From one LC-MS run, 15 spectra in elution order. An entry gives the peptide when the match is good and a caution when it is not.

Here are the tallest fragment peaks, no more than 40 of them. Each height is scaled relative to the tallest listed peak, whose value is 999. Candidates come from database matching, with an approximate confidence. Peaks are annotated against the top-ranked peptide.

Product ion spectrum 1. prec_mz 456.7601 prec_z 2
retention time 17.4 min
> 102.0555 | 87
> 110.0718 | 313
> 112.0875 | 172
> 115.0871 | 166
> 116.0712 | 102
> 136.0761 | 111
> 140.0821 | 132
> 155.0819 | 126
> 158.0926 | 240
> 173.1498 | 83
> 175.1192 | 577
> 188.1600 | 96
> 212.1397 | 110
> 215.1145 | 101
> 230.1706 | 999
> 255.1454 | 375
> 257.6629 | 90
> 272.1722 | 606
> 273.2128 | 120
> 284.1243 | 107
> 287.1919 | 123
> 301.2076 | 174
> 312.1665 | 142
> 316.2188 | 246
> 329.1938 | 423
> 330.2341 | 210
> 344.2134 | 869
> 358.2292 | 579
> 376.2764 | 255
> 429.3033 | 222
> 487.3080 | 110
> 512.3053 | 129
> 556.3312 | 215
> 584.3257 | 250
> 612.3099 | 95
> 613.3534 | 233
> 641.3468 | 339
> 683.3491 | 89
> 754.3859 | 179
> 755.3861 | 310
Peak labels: 175.1192 is y1 +R; 272.1722 is y2 +P; 287.1919 is b1 +[+229.1629]-G; 358.2292 is b2 +A; 512.3053 is b4 +PG; 641.3468 is b5 +E; 158.0926 is y1-NH3; 255.1454 is y2-NH3; 330.2341 is a2; 613.3534 is a5; 284.1243 is int(PGE); 102.0555 is imm E; 112.0875 is imm R-NH3; 230.1706 is whole tag
Assignment: [+229.1629]-GAPGEPR (probable)
Formula: C36[13C]4H66N11[15N]O12
Theoretical neutral mass: 911.5028 Da
Mass error: +3.1 ppm
Matched intensity: 48%
Cleavages seen: 5 of 6
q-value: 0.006

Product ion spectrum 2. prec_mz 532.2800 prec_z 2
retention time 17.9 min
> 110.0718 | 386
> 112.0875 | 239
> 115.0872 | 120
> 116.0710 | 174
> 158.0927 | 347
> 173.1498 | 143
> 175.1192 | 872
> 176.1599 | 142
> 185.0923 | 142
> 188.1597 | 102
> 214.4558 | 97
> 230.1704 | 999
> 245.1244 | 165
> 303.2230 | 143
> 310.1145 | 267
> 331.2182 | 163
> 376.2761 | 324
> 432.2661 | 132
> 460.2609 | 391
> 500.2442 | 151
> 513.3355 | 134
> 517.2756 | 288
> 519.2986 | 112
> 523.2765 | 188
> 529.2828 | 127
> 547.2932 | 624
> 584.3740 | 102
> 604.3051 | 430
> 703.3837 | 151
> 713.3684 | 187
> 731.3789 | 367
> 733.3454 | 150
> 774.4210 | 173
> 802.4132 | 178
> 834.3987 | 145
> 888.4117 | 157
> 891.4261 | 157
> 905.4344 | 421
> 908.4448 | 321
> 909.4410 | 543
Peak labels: 175.1192 is y1 +R; 517.2756 is y5; 604.3051 is y6 +S; 733.3454 is y7 +E; 331.2182 is b1 +[+229.1629]-T; 460.2609 is b2 +E; 547.2932 is b3 +S; 731.3789 is b5 +PS; 802.4132 is b6 +A; 158.0927 is y1-NH3; 245.1244 is y2-NH3; 500.2442 is y5-NH3; 529.2828 is b3-H2O; 713.3684 is b5-H2O; 303.2230 is a1; 432.2661 is a2; 519.2986 is a3; 703.3837 is a5; 774.4210 is a6; 523.2765 is precursor-H2O^2; 185.0923 is int(SP); 112.0875 is imm R-NH3; 230.1704 is whole tag
Assignment: [+229.1629]-TESPSASR (probable)
Formula: C40[13C]4H75N12[15N]O17
Theoretical neutral mass: 1062.5508 Da
Mass error: -5.1 ppm
Matched intensity: 64%
Cleavages seen: 6 of 7
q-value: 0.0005

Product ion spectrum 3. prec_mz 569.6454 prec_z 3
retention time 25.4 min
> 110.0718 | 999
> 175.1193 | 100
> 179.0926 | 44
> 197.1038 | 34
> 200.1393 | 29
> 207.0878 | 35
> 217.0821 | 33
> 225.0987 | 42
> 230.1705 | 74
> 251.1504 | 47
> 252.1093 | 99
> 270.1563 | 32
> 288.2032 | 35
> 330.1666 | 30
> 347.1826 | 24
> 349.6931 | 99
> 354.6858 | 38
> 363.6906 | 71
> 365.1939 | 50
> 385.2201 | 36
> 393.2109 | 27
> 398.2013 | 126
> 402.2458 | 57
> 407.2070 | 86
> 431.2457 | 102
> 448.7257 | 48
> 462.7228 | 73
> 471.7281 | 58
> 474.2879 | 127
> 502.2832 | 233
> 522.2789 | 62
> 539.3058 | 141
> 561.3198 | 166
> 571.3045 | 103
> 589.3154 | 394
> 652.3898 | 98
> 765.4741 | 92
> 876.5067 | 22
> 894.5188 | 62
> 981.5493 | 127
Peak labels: 175.1193 is y1 +R; 288.2032 is y2 +L; 402.2458 is y3 +N; 539.3058 is y4 +H; 270.1563 is y4^2; 652.3898 is y5 +I; 765.4741 is y6 +L; 894.5188 is y7 +E; 981.5493 is y8 +S; 431.2457 is b3 +[+229.1629]-SGG; 502.2832 is b4 +A; 589.3154 is b5 +S; 363.6906 is b6^2 +H; 407.2070 is b7^2 +S; 471.7281 is b8^2 +E; 385.2201 is y3-NH3; 522.2789 is y4-NH3; 876.5067 is y7-H2O; 571.3045 is b5-H2O; 354.6858 is b6-H2O^2; 398.2013 is b7-H2O^2; 462.7228 is b8-H2O^2; 474.2879 is a4; 561.3198 is a5; 197.1038 is int(SH-CO); 207.0878 is int(SH-H2O); 217.0821 is int(SE); 225.0987 is int(SH); 251.1504 is int(IH); 252.1093 is int(HN); 330.1666 is int(SEL); 365.1939 is int(IHN); 110.0718 is imm H; 230.1705 is whole tag
Assignment: [+229.1629]-SGGASHSELIHNLR (secure)
Formula: C69[13C]4H120N23[15N]O23
Theoretical neutral mass: 1705.9063 Da
Mass error: +4.7 ppm
Matched intensity: 93%
Cleavages seen: 11 of 13
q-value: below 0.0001

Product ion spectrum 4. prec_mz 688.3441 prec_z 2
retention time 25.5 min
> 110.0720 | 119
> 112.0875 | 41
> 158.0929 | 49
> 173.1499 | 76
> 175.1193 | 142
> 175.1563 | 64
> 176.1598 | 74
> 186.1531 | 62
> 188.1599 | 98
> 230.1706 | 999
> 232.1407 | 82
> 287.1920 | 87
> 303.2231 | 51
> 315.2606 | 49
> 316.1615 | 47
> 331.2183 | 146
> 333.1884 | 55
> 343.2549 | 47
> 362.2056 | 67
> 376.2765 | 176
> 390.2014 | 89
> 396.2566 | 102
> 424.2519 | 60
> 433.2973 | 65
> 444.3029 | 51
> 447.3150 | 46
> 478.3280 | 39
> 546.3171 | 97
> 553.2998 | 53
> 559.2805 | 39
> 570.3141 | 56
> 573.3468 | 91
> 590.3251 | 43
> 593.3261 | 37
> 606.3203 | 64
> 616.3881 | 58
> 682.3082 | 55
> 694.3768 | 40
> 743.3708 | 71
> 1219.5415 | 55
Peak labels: 376.2765 is y1 +K[+229.1629]; 433.2973 is y2 +G; 593.3261 is y3 +C[+57.0215]; 694.3768 is y4 +T; 390.2014 is b1 +[+229.1629]-C[+57.0215]; 682.3082 is b3 +YE; 362.2056 is a1; 230.1706 is whole tag
Assignment: [+229.1629]-C[+57.0215]YETC[+57.0215]GK[+229.1629] (probable)
Formula: C52[13C]8H96N12[15N]2O18S2
Theoretical neutral mass: 1374.6678 Da
Mass error: +4.3 ppm
Matched intensity: 41%
Cleavages seen: 5 of 6
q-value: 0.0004

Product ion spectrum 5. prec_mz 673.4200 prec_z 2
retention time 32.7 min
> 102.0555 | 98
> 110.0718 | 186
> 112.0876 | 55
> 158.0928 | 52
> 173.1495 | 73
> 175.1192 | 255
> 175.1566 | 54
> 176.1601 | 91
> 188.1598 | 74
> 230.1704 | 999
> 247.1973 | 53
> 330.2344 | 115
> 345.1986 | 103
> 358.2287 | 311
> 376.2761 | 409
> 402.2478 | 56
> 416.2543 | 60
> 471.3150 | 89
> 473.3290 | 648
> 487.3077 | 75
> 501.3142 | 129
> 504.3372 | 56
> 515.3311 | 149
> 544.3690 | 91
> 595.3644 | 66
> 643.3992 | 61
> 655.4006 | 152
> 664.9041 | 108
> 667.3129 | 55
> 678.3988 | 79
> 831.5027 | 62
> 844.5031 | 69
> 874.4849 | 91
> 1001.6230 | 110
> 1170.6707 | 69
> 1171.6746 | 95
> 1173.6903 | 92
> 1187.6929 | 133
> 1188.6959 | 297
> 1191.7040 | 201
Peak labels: 175.1192 is y1 +R; 402.2478 is y4 +GLG; 515.3311 is y5 +L; 345.1986 is b1 +[+229.1629]-D; 831.5027 is b3 +K[+229.1629]E; 1001.6230 is b5 +LG; 501.3142 is b5^2; 158.0928 is y1-NH3; 664.9041 is precursor-NH3^2; 102.0555 is imm E; 112.0876 is imm R-NH3; 230.1704 is whole tag
Assignment: [+229.1629]-DK[+229.1629]ELGLGR (probable)
Formula: C53[13C]8H106N14[15N]2O17
Theoretical neutral mass: 1344.8131 Da
Mass error: +9.2 ppm
Matched intensity: 36%
Cleavages seen: 5 of 7
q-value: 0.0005

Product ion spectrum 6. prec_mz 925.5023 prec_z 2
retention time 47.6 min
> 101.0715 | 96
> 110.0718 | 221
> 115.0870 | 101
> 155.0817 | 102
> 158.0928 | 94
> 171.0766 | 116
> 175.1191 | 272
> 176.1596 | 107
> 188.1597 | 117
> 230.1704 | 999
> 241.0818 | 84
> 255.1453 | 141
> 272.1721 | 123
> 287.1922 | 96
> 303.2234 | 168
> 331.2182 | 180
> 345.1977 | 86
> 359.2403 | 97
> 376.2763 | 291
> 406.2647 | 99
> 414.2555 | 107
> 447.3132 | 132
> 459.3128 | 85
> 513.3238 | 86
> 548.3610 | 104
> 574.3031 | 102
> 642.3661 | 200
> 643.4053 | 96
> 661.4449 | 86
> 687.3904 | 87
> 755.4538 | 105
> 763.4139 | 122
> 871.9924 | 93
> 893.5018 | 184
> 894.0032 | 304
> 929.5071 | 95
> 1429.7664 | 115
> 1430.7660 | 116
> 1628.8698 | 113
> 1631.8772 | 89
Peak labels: 175.1191 is y1 +R; 272.1721 is y2 +P; 331.2182 is b1 +[+229.1629]-T; 158.0928 is y1-NH3; 255.1453 is y2-NH3; 414.2555 is b2-CH4SO; 513.3238 is b3-CH4SO; 642.3661 is b4-CH4SO; 755.4538 is b5-CH4SO; 303.2234 is a1; 893.5018 is precursor-CH4SO^2; 101.0715 is imm Q; 230.1704 is whole tag; 894.0032 is precursor-CH4SO^2+i
Assignment: [+229.1629]-TM[+15.9949]VELSQTQTLTPR (uncertain)

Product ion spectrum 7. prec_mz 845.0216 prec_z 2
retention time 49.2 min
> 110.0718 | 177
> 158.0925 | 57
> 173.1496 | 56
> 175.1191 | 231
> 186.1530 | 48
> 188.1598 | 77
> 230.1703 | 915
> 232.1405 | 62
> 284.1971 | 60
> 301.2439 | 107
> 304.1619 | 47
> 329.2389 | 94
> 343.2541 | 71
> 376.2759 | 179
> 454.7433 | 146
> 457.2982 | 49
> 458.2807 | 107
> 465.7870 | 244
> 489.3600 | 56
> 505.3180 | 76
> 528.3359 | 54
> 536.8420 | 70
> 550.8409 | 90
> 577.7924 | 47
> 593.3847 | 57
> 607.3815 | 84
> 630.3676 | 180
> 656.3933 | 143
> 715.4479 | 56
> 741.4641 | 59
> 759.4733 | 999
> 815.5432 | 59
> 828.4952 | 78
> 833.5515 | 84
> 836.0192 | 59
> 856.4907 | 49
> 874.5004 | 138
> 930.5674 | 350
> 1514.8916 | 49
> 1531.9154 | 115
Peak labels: 175.1191 is y1 +R; 759.4733 is y7; 874.5004 is y8 +D; 329.2389 is b1 +[+229.1629]-V; 458.2807 is b2 +E; 815.5432 is b3 +K[+229.1629]; 930.5674 is b4 +D; 550.8409 is b6^2 +GL; 607.3815 is b7^2 +I; 158.0925 is y1-NH3; 741.4641 is y7-H2O; 856.4907 is y8-H2O; 301.2439 is a1; 836.0192 is precursor-H2O^2; 284.1971 is int(GLI); 230.1703 is whole tag
Assignment: [+229.1629]-VEK[+229.1629]DGLILTSR (secure)
Formula: C69[13C]8H135N17[15N]2O22
Theoretical neutral mass: 1688.0238 Da
Mass error: +2.9 ppm
Matched intensity: 61%
Cleavages seen: 7 of 10
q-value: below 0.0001

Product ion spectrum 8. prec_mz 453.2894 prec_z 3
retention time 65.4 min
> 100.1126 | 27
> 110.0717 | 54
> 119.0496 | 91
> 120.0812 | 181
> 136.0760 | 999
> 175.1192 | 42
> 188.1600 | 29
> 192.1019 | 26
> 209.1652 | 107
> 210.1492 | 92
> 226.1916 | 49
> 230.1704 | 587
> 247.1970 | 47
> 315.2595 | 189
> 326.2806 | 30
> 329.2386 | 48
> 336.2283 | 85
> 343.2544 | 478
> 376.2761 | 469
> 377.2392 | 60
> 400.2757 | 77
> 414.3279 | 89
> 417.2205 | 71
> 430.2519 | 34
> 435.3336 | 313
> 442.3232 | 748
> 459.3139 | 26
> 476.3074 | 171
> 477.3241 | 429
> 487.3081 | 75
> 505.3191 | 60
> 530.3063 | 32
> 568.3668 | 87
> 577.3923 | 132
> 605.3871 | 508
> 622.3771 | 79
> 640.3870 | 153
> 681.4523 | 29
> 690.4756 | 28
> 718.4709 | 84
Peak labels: 376.2761 is y1 +K[+229.1629]; 477.3241 is y2 +T; 640.3870 is y3 +Y; 377.2392 is y4^2 +L; 343.2544 is b1 +[+229.1629]-I; 442.3232 is b2 +V; 605.3871 is b3 +Y; 718.4709 is b4 +L; 459.3139 is y2-H2O; 622.3771 is y3-H2O; 315.2595 is a1; 414.3279 is a2; 577.3923 is a3; 690.4756 is a4; 136.0760 is imm Y; 230.1704 is whole tag
Assignment: [+229.1629]-IVYLYTK[+229.1629] (secure)
Formula: C61[13C]8H110N10[15N]2O15
Theoretical neutral mass: 1356.8423 Da
Mass error: +3.0 ppm
Matched intensity: 73%
Cleavages seen: 6 of 6
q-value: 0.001

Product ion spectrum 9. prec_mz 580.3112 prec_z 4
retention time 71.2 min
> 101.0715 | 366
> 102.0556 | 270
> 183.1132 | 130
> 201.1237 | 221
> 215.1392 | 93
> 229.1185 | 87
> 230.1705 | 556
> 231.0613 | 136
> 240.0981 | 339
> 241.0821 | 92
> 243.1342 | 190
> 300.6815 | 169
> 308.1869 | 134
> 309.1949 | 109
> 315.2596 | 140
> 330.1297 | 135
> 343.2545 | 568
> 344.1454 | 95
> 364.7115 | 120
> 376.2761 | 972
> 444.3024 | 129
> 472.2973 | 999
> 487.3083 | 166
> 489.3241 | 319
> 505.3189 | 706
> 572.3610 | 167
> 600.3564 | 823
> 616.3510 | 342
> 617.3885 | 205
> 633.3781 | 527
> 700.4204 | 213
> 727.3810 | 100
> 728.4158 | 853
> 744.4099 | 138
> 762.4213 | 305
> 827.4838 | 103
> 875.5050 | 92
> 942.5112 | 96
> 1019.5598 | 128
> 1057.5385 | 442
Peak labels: 376.2761 is y1 +K[+229.1629]; 505.3189 is y2 +E; 633.3781 is y3 +Q; 762.4213 is y4 +E; 875.5050 is y5 +L; 1019.5598 is y7 +GS; 343.2545 is b1 +[+229.1629]-L; 472.2973 is b2 +E; 600.3564 is b3 +Q; 728.4158 is b4 +Q; 827.4838 is b5 +V; 942.5112 is b6 +D; 1057.5385 is b7 +D; 487.3083 is y2-H2O; 616.3510 is y3-NH3; 308.1869 is y3-H2O^2; 744.4099 is y4-H2O; 315.2596 is a1; 444.3024 is a2; 572.3610 is a3; 700.4204 is a4; 183.1132 is int(SL-H2O); 201.1237 is int(SL); 215.1392 is int(LE-CO); 229.1185 is int(DL); 231.0613 is int(DD); 243.1342 is int(LE); 330.1297 is int(VDD); 344.1454 is int(DDL); 101.0715 is imm Q; 102.0556 is imm E; 230.1705 is whole tag
Assignment: [+229.1629]-LEQQVDDLEGSLEQEK[+229.1629] (secure)
Formula: C93[13C]8H166N22[15N]2O37
Theoretical neutral mass: 2317.2055 Da
Mass error: +4.4 ppm
Matched intensity: 88%
Cleavages seen: 13 of 15
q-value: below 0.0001

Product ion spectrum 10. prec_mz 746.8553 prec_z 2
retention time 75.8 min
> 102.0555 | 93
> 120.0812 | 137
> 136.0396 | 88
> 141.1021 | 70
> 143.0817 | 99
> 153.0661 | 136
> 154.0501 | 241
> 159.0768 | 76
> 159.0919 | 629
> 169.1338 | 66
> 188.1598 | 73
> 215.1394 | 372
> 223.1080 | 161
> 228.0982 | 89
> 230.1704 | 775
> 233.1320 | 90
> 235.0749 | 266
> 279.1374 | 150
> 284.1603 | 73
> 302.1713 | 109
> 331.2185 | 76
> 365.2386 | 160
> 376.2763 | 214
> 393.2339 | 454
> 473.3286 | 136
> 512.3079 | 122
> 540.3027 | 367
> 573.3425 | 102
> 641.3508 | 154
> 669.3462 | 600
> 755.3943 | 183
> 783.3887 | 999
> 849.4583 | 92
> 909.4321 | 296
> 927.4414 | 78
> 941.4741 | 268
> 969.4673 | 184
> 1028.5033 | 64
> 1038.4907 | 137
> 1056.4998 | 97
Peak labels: 279.1374 is y2 +M[+15.9949]I; 393.2339 is b1 +[+229.1629]-Y; 540.3027 is b2 +F; 669.3462 is b3 +E; 783.3887 is b4 +N; 969.4673 is b5 +W; 1056.4998 is b6 +S; 215.1394 is y2-CH4SO; 302.1713 is y3-CH4SO; 1038.4907 is b6-H2O; 365.2386 is a1; 512.3079 is a2; 641.3508 is a3; 755.3943 is a4; 941.4741 is a5; 1028.5033 is a6; 159.0768 is int(SA); 235.0749 is int(SM[+15.9949]); 102.0555 is imm E; 120.0812 is imm F; 159.0919 is imm W; 230.1704 is whole tag
Assignment: [+229.1629]-YFENWSASM[+15.9949]I (secure)
Formula: C66[13C]4H98N13[15N]O20S
Theoretical neutral mass: 1491.6907 Da
Mass error: +3.6 ppm
Matched intensity: 75%
Cleavages seen: 7 of 9
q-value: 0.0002

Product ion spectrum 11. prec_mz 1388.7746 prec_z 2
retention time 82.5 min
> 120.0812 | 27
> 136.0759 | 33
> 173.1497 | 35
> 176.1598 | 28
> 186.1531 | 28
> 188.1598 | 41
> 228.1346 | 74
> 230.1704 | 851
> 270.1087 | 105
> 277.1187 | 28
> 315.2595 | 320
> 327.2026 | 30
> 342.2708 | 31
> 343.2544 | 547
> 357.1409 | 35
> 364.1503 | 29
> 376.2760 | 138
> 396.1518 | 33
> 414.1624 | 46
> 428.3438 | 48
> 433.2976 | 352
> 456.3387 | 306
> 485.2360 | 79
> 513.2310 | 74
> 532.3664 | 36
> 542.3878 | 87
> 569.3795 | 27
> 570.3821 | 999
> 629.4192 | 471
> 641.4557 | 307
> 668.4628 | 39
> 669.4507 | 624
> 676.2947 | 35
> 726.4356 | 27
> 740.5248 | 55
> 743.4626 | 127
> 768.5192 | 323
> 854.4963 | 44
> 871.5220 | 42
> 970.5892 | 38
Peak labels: 376.2760 is y1 +K[+229.1629]; 433.2976 is y2 +G; 532.3664 is y3 +V; 629.4192 is y4 +P; 743.4626 is y5 +N; 871.5220 is y6 +Q; 970.5892 is y7 +V; 343.2544 is b1 +[+229.1629]-I; 456.3387 is b2 +I; 570.3821 is b3 +N; 669.4507 is b4 +V; 768.5192 is b5 +V; 726.4356 is y5-NH3; 854.4963 is y6-NH3; 315.2595 is a1; 428.3438 is a2; 542.3878 is a3; 641.4557 is a4; 740.5248 is a5; 228.1346 is int(IN); 270.1087 is int(PGD); 277.1187 is int(FE); 327.2026 is int(INV); 357.1409 is int(PGDS); 364.1503 is int(SFE); 414.1624 is int(PGDSG); 513.2310 is int(PGDSGV); 120.0812 is imm F; 136.0759 is imm Y; 230.1704 is whole tag
Assignment: [+229.1629]-IINVVPGDSGVYSFEVQNPVGK[+229.1629] (secure)
Formula: C121[13C]8H204N28[15N]2O37
Theoretical neutral mass: 2775.5213 Da
Mass error: +4.8 ppm
Matched intensity: 94%
Cleavages seen: 12 of 21
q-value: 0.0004

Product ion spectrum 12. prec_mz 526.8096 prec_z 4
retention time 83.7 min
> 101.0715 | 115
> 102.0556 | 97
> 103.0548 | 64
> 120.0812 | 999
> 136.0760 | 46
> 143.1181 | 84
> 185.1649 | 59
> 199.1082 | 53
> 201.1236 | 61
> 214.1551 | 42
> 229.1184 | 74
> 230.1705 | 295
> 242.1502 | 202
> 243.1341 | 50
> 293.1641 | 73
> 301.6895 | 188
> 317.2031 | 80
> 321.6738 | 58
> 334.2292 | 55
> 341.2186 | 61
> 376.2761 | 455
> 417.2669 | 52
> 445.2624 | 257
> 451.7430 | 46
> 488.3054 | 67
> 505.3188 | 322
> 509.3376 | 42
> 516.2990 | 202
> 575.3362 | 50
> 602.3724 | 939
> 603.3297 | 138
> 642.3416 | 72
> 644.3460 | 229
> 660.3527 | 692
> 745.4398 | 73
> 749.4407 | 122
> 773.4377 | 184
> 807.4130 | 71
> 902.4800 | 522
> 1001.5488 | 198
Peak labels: 376.2761 is y1 +K[+229.1629]; 505.3188 is y2 +E; 602.3724 is y3 +P; 301.6895 is y3^2; 749.4407 is y4 +F; 317.2031 is b1 +[+229.1629]-S; 445.2624 is b2 +Q; 516.2990 is b3 +A; 603.3297 is b4 +S; 660.3527 is b5 +G; 773.4377 is b6 +I; 902.4800 is b7 +E; 1001.5488 is b8 +V; 642.3416 is b5-H2O; 417.2669 is a2; 488.3054 is a3; 575.3362 is a4; 745.4398 is a6; 201.1236 is int(EV-CO); 214.1551 is int(IQ-CO); 229.1184 is int(EV); 242.1502 is int(IQ); 243.1341 is int(IE); 341.2186 is int(VIQ); 101.0715 is imm Q; 102.0556 is imm E; 120.0812 is imm F; 230.1705 is whole tag
Assignment: [+229.1629]-SQASGIEVIQLFPEK[+229.1629] (secure)
Formula: C90[13C]8H160N20[15N]2O28
Theoretical neutral mass: 2103.1982 Da
Mass error: +5.3 ppm
Matched intensity: 88%
Cleavages seen: 12 of 14
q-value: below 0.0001

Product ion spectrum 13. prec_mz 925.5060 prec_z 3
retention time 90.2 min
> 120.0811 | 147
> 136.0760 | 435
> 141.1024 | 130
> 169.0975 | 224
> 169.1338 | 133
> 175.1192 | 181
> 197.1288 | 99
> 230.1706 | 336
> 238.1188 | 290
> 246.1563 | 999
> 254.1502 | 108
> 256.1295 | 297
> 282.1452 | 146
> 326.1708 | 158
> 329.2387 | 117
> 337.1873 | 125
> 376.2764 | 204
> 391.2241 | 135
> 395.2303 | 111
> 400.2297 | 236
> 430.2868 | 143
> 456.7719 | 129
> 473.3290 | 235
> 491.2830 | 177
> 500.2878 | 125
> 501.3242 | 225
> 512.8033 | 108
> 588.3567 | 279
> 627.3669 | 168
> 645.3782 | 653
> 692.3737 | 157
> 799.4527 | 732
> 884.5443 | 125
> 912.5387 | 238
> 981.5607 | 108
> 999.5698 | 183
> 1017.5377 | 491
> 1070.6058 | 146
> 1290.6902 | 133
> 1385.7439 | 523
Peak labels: 175.1192 is y1 +R; 246.1563 is y2 +A; 692.3737 is y6; 1017.5377 is y9 +PVE; 1385.7439 is y13; 329.2387 is b1 +[+229.1629]-V; 430.2868 is b2 +T; 501.3242 is b3 +A; 588.3567 is b4 +S; 645.3782 is b5 +G; 799.4527 is b7 +PG; 912.5387 is b8 +L; 999.5698 is b9 +S; 1070.6058 is b10 +A; 1290.6902 is b12 +YG; 627.3669 is b5-H2O; 981.5607 is b9-H2O; 473.3290 is a3; 884.5443 is a8; 141.1024 is int(PA-CO); 169.0975 is int(PA); 169.1338 is int(VP-CO); 197.1288 is int(VP); 238.1188 is int(PAS-H2O); 254.1502 is int(GVP); 256.1295 is int(PAS); 326.1708 is int(PVE); 120.0811 is imm F; 136.0760 is imm Y; 230.1706 is whole tag
Assignment: [+229.1629]-VTASGPGLSAYGVPASLPVEFAIDAR (secure)
Formula: C123[13C]4H201N30[15N]O38
Theoretical neutral mass: 2773.4853 Da
Mass error: +3.9 ppm
Matched intensity: 85%
Cleavages seen: 15 of 25
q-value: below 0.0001

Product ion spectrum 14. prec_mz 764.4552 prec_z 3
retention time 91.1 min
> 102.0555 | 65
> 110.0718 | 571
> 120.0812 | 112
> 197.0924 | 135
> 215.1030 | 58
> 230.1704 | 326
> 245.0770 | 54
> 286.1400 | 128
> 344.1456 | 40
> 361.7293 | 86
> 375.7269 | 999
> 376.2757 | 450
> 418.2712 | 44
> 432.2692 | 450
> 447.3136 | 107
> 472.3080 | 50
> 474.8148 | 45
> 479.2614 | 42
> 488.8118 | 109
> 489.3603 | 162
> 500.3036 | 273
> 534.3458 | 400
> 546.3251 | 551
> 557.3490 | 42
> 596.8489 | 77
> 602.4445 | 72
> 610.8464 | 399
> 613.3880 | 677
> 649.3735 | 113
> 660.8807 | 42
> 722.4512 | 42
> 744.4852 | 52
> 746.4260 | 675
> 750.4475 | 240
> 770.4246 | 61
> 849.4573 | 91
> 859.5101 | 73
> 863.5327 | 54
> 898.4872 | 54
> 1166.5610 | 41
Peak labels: 376.2757 is y1 +K[+229.1629]; 447.3136 is y2 +A; 534.3458 is y3 +S; 649.3735 is y4 +D; 746.4260 is y5 +P; 859.5101 is y6 +I; 500.3036 is b3 +[+229.1629]-NGV; 613.3880 is b4 +I; 750.4475 is b5 +H; 375.7269 is b5^2; 863.5327 is b6 +L; 432.2692 is b6^2; 488.8118 is b7^2 +I; 546.3251 is b8^2 +D; 610.8464 is b9^2 +E; 472.3080 is a3; 722.4512 is a5; 245.0770 is int(DE); 344.1456 is int(DEV); 479.2614 is int(HLID); 102.0555 is imm E; 110.0718 is imm H; 230.1704 is whole tag
Assignment: [+229.1629]-NGVIHLIDEVLIPDSAK[+229.1629] (secure)
Formula: C98[13C]8H177N23[15N]2O30
Theoretical neutral mass: 2290.3302 Da
Mass error: +5.9 ppm
Matched intensity: 84%
Cleavages seen: 13 of 16
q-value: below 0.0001
Apparently also in the isolation window: [+229.1629]-DIVYEMGELGVLGPTIK[+229.1629] [z=3] - 489.3603 is y2; 557.3490 is b3; 744.4852 is y5; 849.4573 is b5; 1166.5610 is b8

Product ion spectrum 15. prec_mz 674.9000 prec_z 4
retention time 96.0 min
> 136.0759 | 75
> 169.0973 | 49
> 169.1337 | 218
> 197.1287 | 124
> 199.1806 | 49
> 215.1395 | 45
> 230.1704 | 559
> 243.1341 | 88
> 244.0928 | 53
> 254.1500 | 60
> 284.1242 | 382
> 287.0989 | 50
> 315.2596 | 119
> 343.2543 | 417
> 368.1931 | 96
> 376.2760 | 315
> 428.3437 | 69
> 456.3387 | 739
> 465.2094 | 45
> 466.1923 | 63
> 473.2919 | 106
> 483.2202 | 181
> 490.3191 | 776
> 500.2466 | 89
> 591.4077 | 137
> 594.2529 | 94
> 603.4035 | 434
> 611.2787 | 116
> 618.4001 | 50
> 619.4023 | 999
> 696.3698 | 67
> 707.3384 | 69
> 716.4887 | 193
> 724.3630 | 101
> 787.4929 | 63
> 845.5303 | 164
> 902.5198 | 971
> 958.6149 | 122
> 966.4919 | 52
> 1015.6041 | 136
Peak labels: 376.2760 is y1 +K[+229.1629]; 490.3191 is y2 +N; 603.4035 is y3 +L; 716.4887 is y4 +L; 845.5303 is y5 +E; 958.6149 is y6 +L; 343.2543 is b1 +[+229.1629]-L; 456.3387 is b2 +L; 619.4023 is b3 +Y; 787.4929 is b5 +PA; 902.5198 is b6 +D; 1015.6041 is b7 +I; 473.2919 is y2-NH3; 315.2596 is a1; 428.3437 is a2; 591.4077 is a3; 169.0973 is int(PA); 169.1337 is int(PV-CO); 197.1287 is int(PV); 215.1395 is int(LE-CO); 243.1341 is int(LE); 244.0928 is int(DQ); 254.1500 is int(PVG); 284.1242 is int(PAD); 287.0989 is int(GND); 368.1931 is int(PVGN); 483.2202 is int(PVGND); 611.2787 is int(PVGNDQ); 136.0759 is imm Y; 230.1704 is whole tag
Assignment: [+229.1629]-LLYPADIPVGNDQLLELLNK[+229.1629] (secure)
Formula: C119[13C]8H208N26[15N]2O35
Theoretical neutral mass: 2695.5566 Da
Mass error: +5.3 ppm
Matched intensity: 92%
Cleavages seen: 12 of 19
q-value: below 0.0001

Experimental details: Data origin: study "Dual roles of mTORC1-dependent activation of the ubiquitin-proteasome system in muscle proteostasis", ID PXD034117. The material is from Mus musculus. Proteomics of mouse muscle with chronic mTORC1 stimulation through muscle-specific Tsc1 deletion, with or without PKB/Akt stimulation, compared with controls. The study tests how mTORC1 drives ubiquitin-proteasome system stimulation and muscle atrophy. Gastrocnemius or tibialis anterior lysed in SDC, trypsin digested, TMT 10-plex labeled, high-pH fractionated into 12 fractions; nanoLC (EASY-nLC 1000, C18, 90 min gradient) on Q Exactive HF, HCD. Enzyme used for proteolysis: trypsin. Analysis was carried out on Q Exactive HF.